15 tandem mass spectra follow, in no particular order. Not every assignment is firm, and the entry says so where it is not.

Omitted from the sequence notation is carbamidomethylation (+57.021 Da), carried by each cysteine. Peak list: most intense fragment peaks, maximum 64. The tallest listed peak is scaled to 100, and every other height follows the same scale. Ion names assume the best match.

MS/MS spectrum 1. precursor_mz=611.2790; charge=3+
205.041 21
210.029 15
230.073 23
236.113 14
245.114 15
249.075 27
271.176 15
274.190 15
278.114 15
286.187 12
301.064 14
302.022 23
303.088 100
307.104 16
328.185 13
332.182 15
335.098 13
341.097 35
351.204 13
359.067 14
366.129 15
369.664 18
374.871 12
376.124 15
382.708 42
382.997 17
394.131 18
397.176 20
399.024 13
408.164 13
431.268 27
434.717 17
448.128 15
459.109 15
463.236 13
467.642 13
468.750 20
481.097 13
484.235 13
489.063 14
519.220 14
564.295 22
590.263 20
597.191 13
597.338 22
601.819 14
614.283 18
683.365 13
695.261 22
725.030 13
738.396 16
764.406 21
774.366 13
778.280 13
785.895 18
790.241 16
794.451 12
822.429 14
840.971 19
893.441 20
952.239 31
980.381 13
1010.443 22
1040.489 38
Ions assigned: 382.708 y6++, 431.268 y4+, 695.261 b6+, 764.406 y6+, 893.441 y7+
Suggested sequence: VDSYDDMIEWFGNIK
Probability: 0.90
Mods: none
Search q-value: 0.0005
Protein match: Phosphatidylinositol 4,5-bisphosphate-binding protein SLM2 (SLM2, P53955)
Precursor neutral mass: 1830.815 Da

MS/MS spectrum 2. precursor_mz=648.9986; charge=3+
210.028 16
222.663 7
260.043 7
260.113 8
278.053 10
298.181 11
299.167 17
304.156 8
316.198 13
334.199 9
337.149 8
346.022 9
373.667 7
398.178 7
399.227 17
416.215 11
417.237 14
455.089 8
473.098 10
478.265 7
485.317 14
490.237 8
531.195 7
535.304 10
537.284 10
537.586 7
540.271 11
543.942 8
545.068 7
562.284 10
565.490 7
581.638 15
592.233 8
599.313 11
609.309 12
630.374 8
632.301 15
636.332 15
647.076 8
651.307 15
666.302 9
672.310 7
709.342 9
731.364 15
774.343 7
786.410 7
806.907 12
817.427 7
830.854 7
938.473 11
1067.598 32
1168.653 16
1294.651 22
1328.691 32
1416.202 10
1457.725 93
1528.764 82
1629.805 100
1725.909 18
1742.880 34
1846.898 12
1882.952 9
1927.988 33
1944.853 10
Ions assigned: 298.181 b3-H2O+, 399.227 b4-H2O+, 417.237 b4+, 543.942 y14+++, 581.638 y15+++, 599.313 b6-H2O+, 806.907 y14-NH3++, 1067.598 y9+, 1168.653 y10+, 1328.691 y11+, 1457.725 y12+, 1528.764 y13+, 1629.805 y14+, 1742.880 y15+
Suggested sequence: TTLTAECTPPSLNDIRR
Probability: 0.90
Mods: only the fixed ones
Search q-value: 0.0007
Protein match: Endoplasmic reticulum membrane protein 65 (EMP65, P40085)
Precursor neutral mass: 1943.974 Da

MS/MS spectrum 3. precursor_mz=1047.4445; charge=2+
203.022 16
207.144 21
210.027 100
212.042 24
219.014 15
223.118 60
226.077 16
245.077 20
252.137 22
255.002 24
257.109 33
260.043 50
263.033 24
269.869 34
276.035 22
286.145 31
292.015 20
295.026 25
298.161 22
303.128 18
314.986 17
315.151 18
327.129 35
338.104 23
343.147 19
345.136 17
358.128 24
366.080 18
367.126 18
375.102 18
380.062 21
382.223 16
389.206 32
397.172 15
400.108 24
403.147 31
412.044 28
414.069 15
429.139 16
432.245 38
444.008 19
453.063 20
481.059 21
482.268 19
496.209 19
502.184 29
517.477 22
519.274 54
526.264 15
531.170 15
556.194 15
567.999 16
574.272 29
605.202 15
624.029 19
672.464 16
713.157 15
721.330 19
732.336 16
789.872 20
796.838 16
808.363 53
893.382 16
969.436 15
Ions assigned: 327.129 b4-H2O+, 345.136 b4+, 432.245 y4+, 519.274 y5+, 721.330 y7+, 808.363 y8+
Suggested sequence: GSAEDESQSFFTSSDSPTSK
Probability: 0.90
Mods: none
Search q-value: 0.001
Protein match: Serine/threonine-protein kinase Haspin homolog ALK2 (ALK2, P32789)
Precursor neutral mass: 2092.874 Da

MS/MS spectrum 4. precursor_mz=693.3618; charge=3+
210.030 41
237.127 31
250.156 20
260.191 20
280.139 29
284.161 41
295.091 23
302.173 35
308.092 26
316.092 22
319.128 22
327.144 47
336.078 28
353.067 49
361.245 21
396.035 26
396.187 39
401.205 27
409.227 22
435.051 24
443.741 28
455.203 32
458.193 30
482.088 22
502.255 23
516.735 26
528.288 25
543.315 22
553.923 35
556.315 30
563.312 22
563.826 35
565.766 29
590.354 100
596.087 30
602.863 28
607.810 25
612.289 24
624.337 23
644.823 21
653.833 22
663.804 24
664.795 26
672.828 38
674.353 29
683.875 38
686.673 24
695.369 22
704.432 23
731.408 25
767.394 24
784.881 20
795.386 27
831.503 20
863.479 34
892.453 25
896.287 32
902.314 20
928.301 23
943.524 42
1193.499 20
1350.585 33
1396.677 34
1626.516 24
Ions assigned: 284.161 b3-H2O+, 302.173 b3+, 361.245 y3+, 528.288 b5-H2O+, 590.354 y5+, 644.823 y11-NH3++, 672.828 y12-H2O++, 831.503 y7+, 943.524 y8-NH3+
Suggested sequence: TSIMLGLGETDEQITQTLK
Probability: 0.60
Alternative assignments: something unlisted [0.40]
Precursor neutral mass: 2077.064 Da

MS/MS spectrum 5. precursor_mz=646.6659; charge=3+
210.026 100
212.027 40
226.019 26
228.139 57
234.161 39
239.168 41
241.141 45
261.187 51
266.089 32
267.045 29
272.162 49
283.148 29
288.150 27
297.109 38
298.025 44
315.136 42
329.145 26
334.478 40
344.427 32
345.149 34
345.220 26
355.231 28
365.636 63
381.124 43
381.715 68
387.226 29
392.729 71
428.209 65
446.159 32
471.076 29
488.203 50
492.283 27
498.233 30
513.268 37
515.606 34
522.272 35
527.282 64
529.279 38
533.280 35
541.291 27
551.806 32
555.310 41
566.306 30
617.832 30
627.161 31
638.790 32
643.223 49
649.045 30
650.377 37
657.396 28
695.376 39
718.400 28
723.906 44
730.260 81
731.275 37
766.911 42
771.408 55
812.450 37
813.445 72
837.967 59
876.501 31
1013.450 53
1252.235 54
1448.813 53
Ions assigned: 365.636 y6++, 643.223 y5+, 730.260 y6+, 812.450 b7+, 1013.450 y9+
Suggested sequence: EKIVDNIIGLLSNDEEH
Probability: 0.90
Mods: none
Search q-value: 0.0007
Protein match: Cytochrome B pre-mRNA-processing protein 2 (CBP2, P03874)
Precursor neutral mass: 1936.976 Da

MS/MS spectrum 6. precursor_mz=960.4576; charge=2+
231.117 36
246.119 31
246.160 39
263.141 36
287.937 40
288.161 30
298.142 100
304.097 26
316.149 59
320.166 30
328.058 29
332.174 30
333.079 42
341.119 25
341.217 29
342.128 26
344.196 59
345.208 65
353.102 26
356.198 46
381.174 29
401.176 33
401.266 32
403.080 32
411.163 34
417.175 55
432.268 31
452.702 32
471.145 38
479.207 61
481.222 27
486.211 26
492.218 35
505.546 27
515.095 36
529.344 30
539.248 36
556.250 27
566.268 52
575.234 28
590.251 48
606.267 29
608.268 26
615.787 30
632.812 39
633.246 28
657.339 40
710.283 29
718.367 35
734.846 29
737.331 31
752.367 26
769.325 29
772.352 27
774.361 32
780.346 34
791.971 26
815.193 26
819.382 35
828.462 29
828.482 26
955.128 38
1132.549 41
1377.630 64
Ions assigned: 231.117 b2+, 344.196 b3+, 529.344 y4+, 657.339 b6+, 780.346 y13-NH3++, 1132.549 y9+, 1377.630 y11+
Suggested sequence: VMIAQNMENEACQILR
Probability: 0.90
Mods: only the fixed ones
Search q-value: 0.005
Protein match: Protein MNE1 (MNE1, P24720)
Precursor neutral mass: 1918.901 Da

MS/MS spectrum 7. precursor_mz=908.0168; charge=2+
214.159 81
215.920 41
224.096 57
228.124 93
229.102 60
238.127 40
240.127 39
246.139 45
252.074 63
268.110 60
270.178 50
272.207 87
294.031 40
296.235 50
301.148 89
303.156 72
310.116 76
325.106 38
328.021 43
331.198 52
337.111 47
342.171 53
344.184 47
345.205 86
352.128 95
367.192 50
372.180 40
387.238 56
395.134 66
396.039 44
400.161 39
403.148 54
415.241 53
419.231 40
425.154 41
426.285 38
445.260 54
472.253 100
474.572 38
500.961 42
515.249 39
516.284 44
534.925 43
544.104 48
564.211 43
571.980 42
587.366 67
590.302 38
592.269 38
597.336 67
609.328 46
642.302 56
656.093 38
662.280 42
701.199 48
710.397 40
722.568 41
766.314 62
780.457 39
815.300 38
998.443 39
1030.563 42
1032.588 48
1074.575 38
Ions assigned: 387.238 a4+, 415.241 b4+, 472.253 b5+, 1030.563 y10+
Suggested sequence: GLPFGITVPLLTTATGEK
Probability: 0.60
Alternative assignments: something unlisted [0.40]
Precursor neutral mass: 1814.019 Da

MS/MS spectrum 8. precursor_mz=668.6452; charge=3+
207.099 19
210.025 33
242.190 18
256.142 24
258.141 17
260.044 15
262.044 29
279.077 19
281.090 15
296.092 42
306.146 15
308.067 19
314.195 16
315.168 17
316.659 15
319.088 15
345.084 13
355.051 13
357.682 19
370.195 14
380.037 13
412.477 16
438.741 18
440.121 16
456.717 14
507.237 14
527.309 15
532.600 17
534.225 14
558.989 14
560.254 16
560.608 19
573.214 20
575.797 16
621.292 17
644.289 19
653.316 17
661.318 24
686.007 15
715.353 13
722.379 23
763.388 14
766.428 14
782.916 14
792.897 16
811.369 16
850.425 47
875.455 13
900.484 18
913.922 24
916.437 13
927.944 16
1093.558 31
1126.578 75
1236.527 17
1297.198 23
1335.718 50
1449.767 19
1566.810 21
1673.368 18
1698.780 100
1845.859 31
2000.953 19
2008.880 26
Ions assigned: 306.146 b3+, 916.437 y7+, 1126.578 y9+, 1698.780 y14+, 1845.859 y15+
Suggested sequence: SAFDNDIDPLMCLHLDK
Probability: 0.90
Mods: only the fixed ones
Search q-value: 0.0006
Protein match: Mitochondrial RNA-splicing protein MRS1 (MRS1, P07266)
Precursor neutral mass: 2002.914 Da

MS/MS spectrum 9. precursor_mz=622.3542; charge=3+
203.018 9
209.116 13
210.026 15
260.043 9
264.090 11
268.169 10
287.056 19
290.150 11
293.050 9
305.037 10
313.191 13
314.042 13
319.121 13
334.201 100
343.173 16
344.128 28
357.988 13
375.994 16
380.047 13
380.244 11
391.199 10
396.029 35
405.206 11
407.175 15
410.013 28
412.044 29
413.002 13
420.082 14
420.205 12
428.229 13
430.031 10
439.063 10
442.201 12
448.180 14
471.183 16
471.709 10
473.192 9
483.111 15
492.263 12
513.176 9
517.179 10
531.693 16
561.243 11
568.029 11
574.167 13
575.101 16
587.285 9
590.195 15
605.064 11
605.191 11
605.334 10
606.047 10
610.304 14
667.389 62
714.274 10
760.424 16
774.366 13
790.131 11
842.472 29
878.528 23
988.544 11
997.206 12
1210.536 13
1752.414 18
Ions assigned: 334.201 y6++, 343.173 y3-NH3+, 667.389 y6+, 760.424 y14-H2O++, 988.544 b9+
Suggested sequence: TLITDPISFPLPPLQGR
Probability: 0.60
Alternative assignments: something unlisted [0.40]
Precursor neutral mass: 1864.041 Da

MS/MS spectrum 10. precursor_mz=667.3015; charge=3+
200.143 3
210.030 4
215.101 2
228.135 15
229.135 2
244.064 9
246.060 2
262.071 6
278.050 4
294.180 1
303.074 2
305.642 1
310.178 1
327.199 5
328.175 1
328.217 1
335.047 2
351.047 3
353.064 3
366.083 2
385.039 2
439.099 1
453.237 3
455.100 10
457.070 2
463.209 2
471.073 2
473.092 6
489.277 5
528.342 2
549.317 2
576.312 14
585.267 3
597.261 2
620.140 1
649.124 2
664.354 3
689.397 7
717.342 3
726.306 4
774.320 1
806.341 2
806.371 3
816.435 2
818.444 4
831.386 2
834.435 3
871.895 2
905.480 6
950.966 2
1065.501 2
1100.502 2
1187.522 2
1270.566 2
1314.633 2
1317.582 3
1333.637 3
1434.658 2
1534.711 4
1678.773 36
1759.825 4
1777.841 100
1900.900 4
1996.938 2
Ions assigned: 453.237 y8++, 549.317 y4+, 664.354 y5+, 806.341 b7+, 816.435 y7-H2O+, 834.435 y7+, 905.480 y8+, 1065.501 y9+
Suggested sequence: KDEFDNGECAGLDVFQR
Probability: 0.90
Mods: only the fixed ones
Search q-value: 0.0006
Protein match: Protein PXR1 (PXR1, P53335)
Precursor neutral mass: 1998.883 Da

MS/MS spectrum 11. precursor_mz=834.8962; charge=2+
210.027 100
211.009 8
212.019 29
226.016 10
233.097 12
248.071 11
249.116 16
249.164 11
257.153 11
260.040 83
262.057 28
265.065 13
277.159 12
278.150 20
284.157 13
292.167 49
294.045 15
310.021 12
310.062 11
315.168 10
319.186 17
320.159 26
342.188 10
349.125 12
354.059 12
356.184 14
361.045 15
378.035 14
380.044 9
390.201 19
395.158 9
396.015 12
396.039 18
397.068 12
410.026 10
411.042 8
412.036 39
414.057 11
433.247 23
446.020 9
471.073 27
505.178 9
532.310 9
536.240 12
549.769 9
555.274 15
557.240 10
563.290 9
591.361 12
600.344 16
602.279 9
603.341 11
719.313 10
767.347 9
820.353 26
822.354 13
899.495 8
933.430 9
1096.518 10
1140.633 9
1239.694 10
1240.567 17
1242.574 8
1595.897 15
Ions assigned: 278.150 y2+, 555.274 b6-H2O+, 719.313 y5+, 820.353 y6+, 933.430 y7+, 1096.518 y8+, 1240.567 y10+
Suggested sequence: SLIDSGYLTYYDMK
Probability: 0.90
Mods: none
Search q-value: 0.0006
Protein match: Altered inheritance of mitochondria protein 6 (AIM6, Q07716)
Precursor neutral mass: 1667.778 Da

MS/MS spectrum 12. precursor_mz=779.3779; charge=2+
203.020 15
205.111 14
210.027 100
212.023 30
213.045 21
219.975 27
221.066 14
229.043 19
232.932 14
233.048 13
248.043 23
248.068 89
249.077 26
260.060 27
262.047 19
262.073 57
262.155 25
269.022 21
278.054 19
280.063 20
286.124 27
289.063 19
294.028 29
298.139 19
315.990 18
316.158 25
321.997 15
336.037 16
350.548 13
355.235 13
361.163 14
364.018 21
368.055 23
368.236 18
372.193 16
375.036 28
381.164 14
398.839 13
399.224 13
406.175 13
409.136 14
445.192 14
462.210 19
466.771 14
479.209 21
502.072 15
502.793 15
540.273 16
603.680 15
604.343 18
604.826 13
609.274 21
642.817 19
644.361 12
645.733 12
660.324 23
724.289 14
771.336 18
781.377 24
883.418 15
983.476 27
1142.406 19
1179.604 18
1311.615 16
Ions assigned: 248.068 b2+, 462.210 b4+, 540.273 y10-NH3++, 781.377 y7+, 983.476 y9+, 1179.604 y11-H2O+
Suggested sequence: SCITITTGEGYDLK
Probability: 0.90
Mods: only the fixed ones
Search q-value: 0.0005
Protein match: MIOREX complex component 10 (MRX10, Q05648)
Precursor neutral mass: 1556.741 Da

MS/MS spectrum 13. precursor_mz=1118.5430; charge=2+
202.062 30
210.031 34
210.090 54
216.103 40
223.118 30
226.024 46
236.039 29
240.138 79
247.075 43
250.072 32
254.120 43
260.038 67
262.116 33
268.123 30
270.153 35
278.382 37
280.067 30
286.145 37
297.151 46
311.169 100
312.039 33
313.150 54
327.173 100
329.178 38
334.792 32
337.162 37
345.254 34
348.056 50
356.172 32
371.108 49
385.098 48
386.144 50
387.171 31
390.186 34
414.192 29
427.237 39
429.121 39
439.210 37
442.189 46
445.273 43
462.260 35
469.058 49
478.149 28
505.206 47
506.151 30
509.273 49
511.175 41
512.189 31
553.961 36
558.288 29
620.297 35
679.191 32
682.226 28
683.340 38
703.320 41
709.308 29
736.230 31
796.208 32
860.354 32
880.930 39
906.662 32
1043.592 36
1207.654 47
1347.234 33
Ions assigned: 311.169 b3-H2O+, 329.178 b3+, 445.273 y4+
Suggested sequence: NTINPSSTEESSMATLQAVQK
Probability: 0.60
Alternative assignments: something unlisted [0.40]
Precursor neutral mass: 2235.071 Da

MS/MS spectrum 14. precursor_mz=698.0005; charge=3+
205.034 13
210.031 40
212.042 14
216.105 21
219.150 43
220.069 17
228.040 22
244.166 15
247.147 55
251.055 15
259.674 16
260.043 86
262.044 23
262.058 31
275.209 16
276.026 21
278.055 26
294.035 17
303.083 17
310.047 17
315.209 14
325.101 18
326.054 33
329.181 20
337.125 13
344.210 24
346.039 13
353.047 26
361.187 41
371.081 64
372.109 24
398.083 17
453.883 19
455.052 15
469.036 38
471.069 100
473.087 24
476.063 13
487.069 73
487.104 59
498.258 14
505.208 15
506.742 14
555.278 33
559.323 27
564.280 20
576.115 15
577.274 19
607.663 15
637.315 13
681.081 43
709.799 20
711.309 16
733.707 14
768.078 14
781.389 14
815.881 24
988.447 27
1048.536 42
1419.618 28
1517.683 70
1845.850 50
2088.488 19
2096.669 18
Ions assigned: 219.150 a2+, 247.147 b2+, 361.187 b3+, 564.280 y9++, 709.799 y11++, 815.881 y13++, 1517.683 y12+, 1845.850 y15+
Suggested sequence: FVNTLVCMDELTHDELR
Probability: 0.90
Mods: only the fixed ones
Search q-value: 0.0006
Protein match: Long-chain-fatty-acid--CoA ligase 2 (FAA2, P39518)
Precursor neutral mass: 2090.980 Da

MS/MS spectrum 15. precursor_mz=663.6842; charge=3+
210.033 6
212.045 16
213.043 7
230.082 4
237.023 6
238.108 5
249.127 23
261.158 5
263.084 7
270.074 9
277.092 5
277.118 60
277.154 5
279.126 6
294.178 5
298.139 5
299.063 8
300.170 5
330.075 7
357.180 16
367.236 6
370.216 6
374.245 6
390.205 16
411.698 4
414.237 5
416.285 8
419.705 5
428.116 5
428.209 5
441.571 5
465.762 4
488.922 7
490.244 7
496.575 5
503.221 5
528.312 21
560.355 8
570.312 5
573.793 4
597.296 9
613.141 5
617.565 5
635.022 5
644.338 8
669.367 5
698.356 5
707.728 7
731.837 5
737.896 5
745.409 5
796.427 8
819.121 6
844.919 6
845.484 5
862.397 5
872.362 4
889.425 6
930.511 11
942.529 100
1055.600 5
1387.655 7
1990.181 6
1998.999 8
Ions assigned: 357.180 b3+, 465.762 y9++, 745.409 y7+, 930.511 y9+
Suggested sequence: LNELGQQYIANADLSALR
Probability: 0.60
Alternative assignments: something unlisted [0.40]
Precursor neutral mass: 1988.031 Da

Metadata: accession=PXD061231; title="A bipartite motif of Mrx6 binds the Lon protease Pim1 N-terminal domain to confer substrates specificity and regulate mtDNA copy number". Taxon: Saccharomyces cerevisiae. Isolated mitochondria solubilised in urea/thiourea, reduced, alkylated, trypsin digested (or on-bead digestion after immunoprecipitation), C18 stage-tip desalting; nano-LC C18 90 min gradient on Impact II Q-TOF, data-dependent top-18 MS/MS. The proteins had been digested by trypsin. MS/MS acquired on impact II. These are deconvoluted peaks, so an ion of higher charge, the precursor included, can appear at its 1+ m/z.